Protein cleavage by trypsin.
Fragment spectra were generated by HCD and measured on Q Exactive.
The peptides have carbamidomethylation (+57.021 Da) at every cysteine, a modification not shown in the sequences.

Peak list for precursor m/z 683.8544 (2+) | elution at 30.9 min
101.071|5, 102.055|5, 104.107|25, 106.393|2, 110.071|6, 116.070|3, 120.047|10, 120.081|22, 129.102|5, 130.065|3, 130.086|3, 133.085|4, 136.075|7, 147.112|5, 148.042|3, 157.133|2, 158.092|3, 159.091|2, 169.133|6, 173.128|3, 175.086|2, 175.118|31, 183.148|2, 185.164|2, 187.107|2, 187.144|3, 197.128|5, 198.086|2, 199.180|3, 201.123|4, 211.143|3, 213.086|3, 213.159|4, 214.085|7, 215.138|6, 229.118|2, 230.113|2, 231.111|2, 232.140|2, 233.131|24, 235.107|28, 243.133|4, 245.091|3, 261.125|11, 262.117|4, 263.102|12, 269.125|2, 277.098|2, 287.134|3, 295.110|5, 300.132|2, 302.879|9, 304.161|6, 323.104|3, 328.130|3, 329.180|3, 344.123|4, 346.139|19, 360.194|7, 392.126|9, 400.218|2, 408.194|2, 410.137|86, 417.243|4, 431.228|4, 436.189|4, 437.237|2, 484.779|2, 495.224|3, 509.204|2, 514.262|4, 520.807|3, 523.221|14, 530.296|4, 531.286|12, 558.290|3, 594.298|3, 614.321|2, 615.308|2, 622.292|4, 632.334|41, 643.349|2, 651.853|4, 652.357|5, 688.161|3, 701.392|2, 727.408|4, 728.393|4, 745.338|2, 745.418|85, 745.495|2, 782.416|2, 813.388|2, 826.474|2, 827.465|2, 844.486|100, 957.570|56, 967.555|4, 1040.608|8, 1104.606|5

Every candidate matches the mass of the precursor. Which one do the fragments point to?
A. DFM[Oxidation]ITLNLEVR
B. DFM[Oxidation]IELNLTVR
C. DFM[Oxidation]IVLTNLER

C fits best. The counts of b and y ions that match are 7 for A, 7 for B and 13 for C.

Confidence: high, 99%
Peak assignments:
imm E	102.06
imm F	120.08
y1-NH3	158.09
y1	175.12
internal IV-CO	185.16
internal LT-CO	187.14
internal LT-H2O	197.13
internal IV	213.16
internal LT	215.14
internal M[Oxidation]I-CO	233.13
a2	235.11
internal LE	243.13
b2-H2O	245.09
internal M[Oxidation]I	261.13
b2	263.10
y2-NH3	287.13
internal FM[Oxidation]	295.11
y2	304.16
internal LTN	329.18
b3-CH4SO	346.14
internal M[Oxidation]IV	360.19
b3-H2O	392.13
y3-NH3	400.22
internal FM[Oxidation]I	408.19
b3	410.14
y3	417.24
a4	495.22
y4-NH3	514.26
b4	523.22
y4	531.29
b5-CH4SO	558.29
a5	594.30
y5-H2O	614.32
y5-NH3	615.31
b5	622.29
y5	632.33
p-CH4SO(2+)	651.85
p-CH4SO(2+) M+1	652.36
y6-H2O	727.41
y6-NH3	728.39
y6	745.42
y7-H2O	826.47
y7-NH3	827.47
y7	844.49
y8	957.57
y9-CH4SO	1040.61
y9	1104.61